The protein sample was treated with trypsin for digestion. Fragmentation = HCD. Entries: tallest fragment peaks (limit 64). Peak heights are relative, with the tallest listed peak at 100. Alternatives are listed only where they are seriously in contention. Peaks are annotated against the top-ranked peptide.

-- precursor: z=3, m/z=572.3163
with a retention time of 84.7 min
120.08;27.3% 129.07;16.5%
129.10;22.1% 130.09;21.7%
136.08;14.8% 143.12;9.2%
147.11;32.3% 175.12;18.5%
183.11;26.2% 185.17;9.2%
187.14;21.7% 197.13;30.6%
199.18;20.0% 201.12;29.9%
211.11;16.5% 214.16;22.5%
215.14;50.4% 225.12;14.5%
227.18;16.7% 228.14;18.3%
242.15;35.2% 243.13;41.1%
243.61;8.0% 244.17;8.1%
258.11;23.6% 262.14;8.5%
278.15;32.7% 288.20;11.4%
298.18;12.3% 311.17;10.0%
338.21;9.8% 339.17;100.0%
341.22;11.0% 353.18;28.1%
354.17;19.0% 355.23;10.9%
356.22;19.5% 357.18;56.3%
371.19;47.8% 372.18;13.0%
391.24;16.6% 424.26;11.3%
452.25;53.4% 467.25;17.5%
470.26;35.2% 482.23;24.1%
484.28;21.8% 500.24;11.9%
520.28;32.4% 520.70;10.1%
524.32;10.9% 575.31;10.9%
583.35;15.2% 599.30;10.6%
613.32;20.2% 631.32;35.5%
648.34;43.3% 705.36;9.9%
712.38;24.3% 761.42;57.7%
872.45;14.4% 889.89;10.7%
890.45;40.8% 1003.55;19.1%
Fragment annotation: 129.10 = y1-H2O+, 130.09 = y1-NH3+, 147.11 = y1+, 199.18 = internal-LL-CO, 201.12 = a2+, 211.11 = b2-H2O+, 214.16 = internal-QL-CO, 215.14 = internal-LE-CO, 225.12 = internal-LE-H2O, 227.18 = internal-LL, 228.14 = internal-VQ, 242.15 = internal-QL, 243.13 = internal-LE, 258.11 = internal-QE, 278.15 = y2+, 338.21 = internal-LLE-H2O, 339.17 = b3-H2O+, 341.22 = internal-VQL, 353.18 = internal-EIQ-H2O, 355.23 = internal-QLL, 356.22 = internal-LLE, 357.18 = b3+, 371.19 = internal-EIQ, 391.24 = y3+, 452.25 = b4-H2O+, 470.26 = b4+, 484.28 = internal-QLLE, 500.24 = internal-EIQE, 520.28 = y4+, 583.35 = b5+, 631.32 = y5-NH3+, 648.34 = y5+, 712.38 = b6+, 761.42 = y6+, 872.45 = y7-H2O+, 890.45 = y7+, 1003.55 = y8+
Proposed sequence: EVQLLELEIQEIMK (firm, 99%)
Modified residues: none | Monoisotopic mass: 1713.9223 Da | Share of listed intensity explained: 73% | Bonds covered: 11 of 13 | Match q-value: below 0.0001 | Precursor neutral mass: 1713.927 Da | Residues the ladder does not order: E1-Q3